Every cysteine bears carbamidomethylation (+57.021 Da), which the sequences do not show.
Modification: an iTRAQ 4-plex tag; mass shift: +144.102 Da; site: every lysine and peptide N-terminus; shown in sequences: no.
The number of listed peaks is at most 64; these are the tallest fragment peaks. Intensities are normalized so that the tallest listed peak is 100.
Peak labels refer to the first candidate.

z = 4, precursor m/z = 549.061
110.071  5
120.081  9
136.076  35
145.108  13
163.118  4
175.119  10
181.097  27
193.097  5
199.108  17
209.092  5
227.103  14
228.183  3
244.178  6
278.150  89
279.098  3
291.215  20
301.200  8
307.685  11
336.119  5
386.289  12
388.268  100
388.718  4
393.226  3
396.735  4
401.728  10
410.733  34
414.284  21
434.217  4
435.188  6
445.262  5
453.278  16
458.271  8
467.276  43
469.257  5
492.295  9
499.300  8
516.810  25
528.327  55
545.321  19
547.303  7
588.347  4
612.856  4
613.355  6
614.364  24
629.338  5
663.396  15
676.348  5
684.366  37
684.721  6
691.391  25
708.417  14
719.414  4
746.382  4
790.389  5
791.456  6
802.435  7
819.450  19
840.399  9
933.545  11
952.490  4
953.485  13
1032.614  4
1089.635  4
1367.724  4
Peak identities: y1 +K (291.22) | y2 +P (388.27) | y4 +PE (614.36) | y4++ (307.69) | b4 (719.41) | b5++ +T (410.73) | b6 +L (933.55) | b6++ (467.28) | b7 +V (1032.61) | b7++ (516.81) | b8 +G (1089.64) | b8++ (545.32) | b10 +YD (1367.72) | b10++ (684.37) | y3-H2O (499.30) | b3-NH3 (588.35) | b5-H2O++ (401.73) | b6-H2O++ (458.27) | int PE-CO (199.11) | int PE-H2O (209.09) | int PE (227.10) | int YD (279.10) | int GYD (336.12) | int VGYD (435.19) | Imm-Y (136.08) | tag ion (145.11)
Sequence: KGMNTLVGYDLVPEPK (0.99)
Formula: C91[13C]9H165N22[15N]3O27S
Intensity explained: 50%
Taxon: Mus musculus
Measured neutral mass: 2192.215 Da

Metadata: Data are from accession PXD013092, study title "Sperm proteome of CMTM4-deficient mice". The specimen is from Mus musculus. Sample conditions: material: sperm; itraq mix: Cmtm4 knockout and wild type. Enzyme: trypsin. These spectra were measured on Q Exactive.